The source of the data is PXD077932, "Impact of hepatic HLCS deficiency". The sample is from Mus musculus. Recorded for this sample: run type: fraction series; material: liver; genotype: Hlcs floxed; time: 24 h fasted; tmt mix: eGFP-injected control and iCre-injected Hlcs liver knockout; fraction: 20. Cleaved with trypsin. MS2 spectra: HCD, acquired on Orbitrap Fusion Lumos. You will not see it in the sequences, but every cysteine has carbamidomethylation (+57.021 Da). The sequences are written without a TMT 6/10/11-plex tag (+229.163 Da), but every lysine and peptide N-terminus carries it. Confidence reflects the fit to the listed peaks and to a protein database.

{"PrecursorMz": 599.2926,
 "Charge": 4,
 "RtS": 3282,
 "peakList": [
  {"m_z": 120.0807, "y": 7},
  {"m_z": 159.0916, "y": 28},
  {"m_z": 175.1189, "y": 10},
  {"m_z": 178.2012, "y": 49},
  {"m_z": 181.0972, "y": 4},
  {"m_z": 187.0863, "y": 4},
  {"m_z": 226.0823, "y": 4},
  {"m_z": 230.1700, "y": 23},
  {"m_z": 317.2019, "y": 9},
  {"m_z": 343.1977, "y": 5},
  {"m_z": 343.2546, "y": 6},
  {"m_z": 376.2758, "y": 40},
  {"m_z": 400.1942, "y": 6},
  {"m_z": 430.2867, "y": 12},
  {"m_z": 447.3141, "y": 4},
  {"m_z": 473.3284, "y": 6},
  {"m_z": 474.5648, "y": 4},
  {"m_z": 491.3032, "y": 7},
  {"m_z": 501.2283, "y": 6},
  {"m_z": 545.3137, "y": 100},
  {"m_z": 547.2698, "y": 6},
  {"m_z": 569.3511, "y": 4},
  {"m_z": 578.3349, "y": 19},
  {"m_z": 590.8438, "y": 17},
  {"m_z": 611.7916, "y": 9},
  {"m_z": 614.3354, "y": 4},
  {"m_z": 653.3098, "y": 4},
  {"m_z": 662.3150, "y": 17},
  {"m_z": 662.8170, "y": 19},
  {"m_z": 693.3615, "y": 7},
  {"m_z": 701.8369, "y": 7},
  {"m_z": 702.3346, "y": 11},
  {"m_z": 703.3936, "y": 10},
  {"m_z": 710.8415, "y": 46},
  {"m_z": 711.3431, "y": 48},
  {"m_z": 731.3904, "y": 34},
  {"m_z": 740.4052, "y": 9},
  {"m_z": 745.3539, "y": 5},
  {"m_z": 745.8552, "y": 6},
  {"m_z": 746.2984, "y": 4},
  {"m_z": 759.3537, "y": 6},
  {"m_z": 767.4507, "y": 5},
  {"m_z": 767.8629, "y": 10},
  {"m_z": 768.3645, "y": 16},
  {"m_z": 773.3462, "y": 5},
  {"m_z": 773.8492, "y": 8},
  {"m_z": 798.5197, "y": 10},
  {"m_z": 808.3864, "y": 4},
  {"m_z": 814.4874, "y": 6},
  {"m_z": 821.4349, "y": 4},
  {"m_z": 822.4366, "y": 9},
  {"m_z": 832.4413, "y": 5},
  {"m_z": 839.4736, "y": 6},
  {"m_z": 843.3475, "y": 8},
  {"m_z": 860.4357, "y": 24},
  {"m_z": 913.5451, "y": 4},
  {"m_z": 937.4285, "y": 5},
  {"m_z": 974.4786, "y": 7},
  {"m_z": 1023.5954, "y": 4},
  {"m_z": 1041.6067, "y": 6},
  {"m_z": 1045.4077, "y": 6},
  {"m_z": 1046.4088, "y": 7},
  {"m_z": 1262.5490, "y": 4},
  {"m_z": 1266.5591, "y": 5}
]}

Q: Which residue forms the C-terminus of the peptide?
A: The residue is lysine (K).

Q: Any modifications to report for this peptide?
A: No, nothing to report.

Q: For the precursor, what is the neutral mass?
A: Taking the proton mass 1.00728 off the m/z and then multiplying by 4 gives 2393.141 Da.

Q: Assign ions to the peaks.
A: y1 +K at 376.2758; y2 +D at 491.3032; y3 +S at 578.3349; y4 +D at 693.3615; y5 +D at 808.3864; y6 +E at 937.4285; y7^2 +R at 547.2698; y8^2 +E at 611.7916; y9^2 +T at 662.3150; y10^2 +P at 710.8415; y11^2 +N at 767.8629; b1 +S at 317.2019; b2 +L at 430.2867; b3 +D at 545.3137; b4 +W at 731.3904; b5 +E at 860.4357; b6 +N at 974.4786; y9-H2O^2 at 653.3098; y10-H2O^2 at 701.8369; y10-NH3^2 at 702.3346; y11-NH3^2 at 759.3537; a4 at 703.3936; a5 at 832.4413; imm(W) at 159.0916; whole tag at 230.1700; y9^2 13C at 662.8170; y10^2 13C at 711.3431; y11^2 13C at 768.3645

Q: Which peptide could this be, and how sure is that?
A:
#1 SLDWENPTEREDDSDK | 0.99

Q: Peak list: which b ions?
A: b1, b2, b3, b4, b5 and b6.